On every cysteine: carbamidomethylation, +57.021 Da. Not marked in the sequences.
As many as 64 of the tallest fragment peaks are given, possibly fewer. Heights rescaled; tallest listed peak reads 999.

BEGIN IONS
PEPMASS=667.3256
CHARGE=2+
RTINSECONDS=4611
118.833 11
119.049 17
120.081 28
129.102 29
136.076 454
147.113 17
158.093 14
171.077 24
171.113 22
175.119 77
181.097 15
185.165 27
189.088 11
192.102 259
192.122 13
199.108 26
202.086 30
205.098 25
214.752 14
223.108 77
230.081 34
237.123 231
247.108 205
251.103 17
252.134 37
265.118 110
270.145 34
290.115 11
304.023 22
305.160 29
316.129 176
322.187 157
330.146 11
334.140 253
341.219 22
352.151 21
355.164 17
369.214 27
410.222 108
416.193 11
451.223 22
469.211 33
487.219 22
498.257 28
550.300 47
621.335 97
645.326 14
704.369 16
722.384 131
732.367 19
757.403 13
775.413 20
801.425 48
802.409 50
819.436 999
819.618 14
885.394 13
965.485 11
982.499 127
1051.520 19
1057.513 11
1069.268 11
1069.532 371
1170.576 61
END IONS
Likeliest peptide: YTSYPTAVEFR (confidence 99%)
Formula: C62H88N14O19
Calculated monoisotopic mass: 1332.6350 Da
Precursor mass error: +1.2 ppm
Share of listed intensity explained: 81%
Bond coverage: 9 of 10
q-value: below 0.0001
Protein match: Coproporphyrinogen-III oxidase (hemN_1, A0AAI8QFA6)
Protein positions: 20-30
Residues whose order the peaks leave open: V8-E9
Fragment assignments: 120.081 is immonium F, 136.076 is immonium Y, 158.093 is y_1-NH3, 171.077 is int TS-H2O, 171.113 is int AV, 175.119 is y_1, 181.097 is int PT-H2O, 189.088 is int TS, 199.108 is int PT, 223.108 is int SY-CO, 237.123 is a_2, 247.108 is b_2-H2O, 251.103 is int SY, 252.134 is int PTA-H2O, 265.118 is b_2, 270.145 is int PTA, 305.160 is y_2-NH3, 322.187 is y_2, 334.140 is b_3-H2O, 352.151 is b_3, 369.214 is int PTAV, 410.222 is y_7++, 498.257 is int PTAVE, 550.300 is y_4, 621.335 is y_5, 645.326 is int PTAVEF, 704.369 is y_6-H2O, 722.384 is y_6, 801.425 is y_7-H2O, 802.409 is y_7-NH3, 819.436 is y_7, 982.499 is y_8, 1051.520 is y_9-H2O, 1069.532 is y_9, 1170.576 is y_10

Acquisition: This sample is of Helicobacter cinaedi CCUG 18818 = ATCC BAA-847 origin. The sample: strain: ATCC BAA-847. Enzyme: trypsin. Instrument: Q Exactive HF.